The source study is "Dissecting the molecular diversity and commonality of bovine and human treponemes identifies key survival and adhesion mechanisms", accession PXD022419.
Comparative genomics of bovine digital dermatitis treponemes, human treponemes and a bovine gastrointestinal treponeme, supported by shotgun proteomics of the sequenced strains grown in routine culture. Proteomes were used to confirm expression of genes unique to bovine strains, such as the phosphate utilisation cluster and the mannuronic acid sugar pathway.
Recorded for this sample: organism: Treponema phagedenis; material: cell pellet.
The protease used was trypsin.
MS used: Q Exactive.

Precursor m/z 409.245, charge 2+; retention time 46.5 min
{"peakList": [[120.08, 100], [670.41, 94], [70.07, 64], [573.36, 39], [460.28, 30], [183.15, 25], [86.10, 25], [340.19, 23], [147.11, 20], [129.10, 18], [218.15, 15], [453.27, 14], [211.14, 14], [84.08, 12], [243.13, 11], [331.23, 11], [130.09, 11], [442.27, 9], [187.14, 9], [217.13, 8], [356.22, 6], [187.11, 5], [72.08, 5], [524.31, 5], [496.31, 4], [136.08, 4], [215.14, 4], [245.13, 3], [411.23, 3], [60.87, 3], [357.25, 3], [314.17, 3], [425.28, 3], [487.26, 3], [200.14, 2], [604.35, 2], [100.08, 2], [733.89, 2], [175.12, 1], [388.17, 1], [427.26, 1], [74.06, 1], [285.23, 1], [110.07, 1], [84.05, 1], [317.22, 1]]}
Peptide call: FPIELAK (99%)
Calculated monoisotopic mass: 816.4745 Da | Bonds covered: 6 of 6 | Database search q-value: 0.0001 | Measured neutral mass: 816.475 Da | Order taken from the database: none
Peak annotations: {"70.07": "immonium P", "84.05": "immonium E-H2O", "84.08": "immonium K-NH3", "86.10": "immonium L/I", "120.08": "immonium F", "129.10": "y1-H2O", "130.09": "y1-NH3", "147.11": "y1", "183.15": "int PI-CO", "200.14": "y2-H2O", "211.14": "int PI", "215.14": "int IE-CO", "217.13": "a2", "218.15": "y2", "243.13": "int IE", "245.13": "b2", "314.17": "int ELA", "331.23": "y3", "340.19": "int PIE", "356.22": "int IEL", "427.26": "int IELA", "442.27": "y4-H2O", "453.27": "int PIEL", "460.28": "y4", "487.26": "b4", "524.31": "int PIELA", "573.36": "y5", "670.41": "y6"}